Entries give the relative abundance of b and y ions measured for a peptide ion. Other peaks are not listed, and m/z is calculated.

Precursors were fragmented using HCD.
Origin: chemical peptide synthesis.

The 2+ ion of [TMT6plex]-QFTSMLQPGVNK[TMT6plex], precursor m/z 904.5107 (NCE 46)
'358.229' '100' (b1); '693.377' '63' (b4); '505.297' '40' (b2); '606.345' '37' (b3)
'743.461' '29' (y5); '376.276' '28' (y1); '824.417' '25' (b5); '490.319' '23' (y2)
'937.501' '8' (b6); '646.409' '7' (y4); '589.387' '5' (y3); '1065.560' '3' (b7)

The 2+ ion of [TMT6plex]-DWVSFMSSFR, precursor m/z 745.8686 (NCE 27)
'345.197' '100' (b1); '1146.540' '60' (y9); '175.119' '51' (y1); '630.345' '45' (b3)
'861.392' '44' (y7); '531.276' '34' (b2); '864.445' '29' (b5); '960.461' '28' (y8)
'717.377' '26' (b4); '995.486' '26' (b6); '1082.518' '17' (b7); '1169.550' '17' (b8)
'1316.618' '11' (b9); '774.360' '10' (y6); '627.292' '8' (y5); '409.219' '7' (y3)
'496.251' '7' (y4); '322.187' '4' (y2)

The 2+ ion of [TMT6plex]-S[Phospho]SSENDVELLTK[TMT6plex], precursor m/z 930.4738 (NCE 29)
'477.323' '100' (y2); '376.276' '96' (y1); '931.603' '76' (y6); '590.407' '62' (y3)
'703.492' '57' (y4); '832.534' '53' (y5); '397.169' '50' (b1); '929.345' '47' (b6)
'1160.672' '26' (y8); '1463.779' '24' (y11); '1046.630' '18' (y7); '1157.456' '18' (b8)
'700.275' '16' (b4); '1270.540' '13' (b9); '814.318' '12' (b5); '1028.413' '12' (b7)
'1376.747' '12' (y10); '1289.715' '9' (y9); '1383.624' '8' (b10); '484.201' '5' (b2)
'571.233' '5' (b3)

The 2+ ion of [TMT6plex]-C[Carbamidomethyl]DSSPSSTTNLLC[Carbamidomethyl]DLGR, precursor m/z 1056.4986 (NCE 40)
'345.224' '100' (y3); '505.228' '73' (b2); '679.292' '39' (b4); '175.119' '36' (y1)
'592.260' '28' (b3); '390.201' '24' (b1); '863.377' '12' (b6); '232.140' '11' (y2)
'460.251' '8' (y4); '620.282' '7' (y5); '733.366' '7' (y6); '950.409' '6' (b7)
'1266.547' '6' (b10); '846.450' '5' (y7); '776.345' '3' (b5); '960.493' '3' (y8)
'1051.456' '3' (b8); '1061.541' '3' (y9); '1433.705' '3' (y13); '1152.504' '2' (b9)
'1336.653' '2' (y12); '1379.631' '2' (b11); '1607.769' '2' (y15)

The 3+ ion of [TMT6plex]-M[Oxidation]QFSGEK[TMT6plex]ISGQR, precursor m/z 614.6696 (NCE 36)
'175.119' '100' (y1); '733.402' '85' (y11++); '459.290' '58' (y6++); '669.372' '42' (y10++)
'595.838' '36' (y9++); '552.322' '30' (y8++); '560.315' '30' (y5); '641.847' '30' (b7++)
'834.445' '30' (b11++); '447.231' '27' (y4); '377.206' '18' (b1); '698.389' '18' (b8++)
'741.905' '18' (b9++); '770.416' '18' (b10++); '1465.796' '18' (y11); '505.264' '15' (b2)
'1190.669' '12' (y9); '360.199' '9' (y3); '1337.737' '9' (y10); '303.178' '6' (y2)
'523.811' '6' (y7++); '917.573' '6' (y6)

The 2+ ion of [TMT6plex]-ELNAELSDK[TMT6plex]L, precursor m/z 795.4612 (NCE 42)
'359.213' '100' (b1); '489.360' '67' (y2); '586.340' '42' (b3); '786.419' '41' (b5)
'472.297' '31' (b2); '657.377' '22' (b4); '691.419' '19' (y4); '1101.562' '14' (b8)
'804.503' '11' (y5); '899.504' '11' (b6); '604.387' '9' (y3); '1118.625' '8' (y8)
'933.545' '6' (y6); '1004.583' '5' (y7); '986.536' '4' (b7); '1231.710' '4' (y9)
'729.914' '2' (b9++)

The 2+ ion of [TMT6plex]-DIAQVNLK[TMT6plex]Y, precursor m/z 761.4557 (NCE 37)
'657.377' '100' (b4); '345.197' '87' (b1); '766.466' '63' (y4); '870.488' '63' (b6)
'529.318' '56' (b3); '756.445' '54' (b5); '1064.630' '52' (y7); '670.919' '49' (b8++)
'458.281' '48' (b2); '539.339' '48' (y2); '983.572' '41' (b7); '865.534' '38' (y5)
'993.593' '32' (y6); '1177.714' '27' (y8); '652.423' '25' (y3)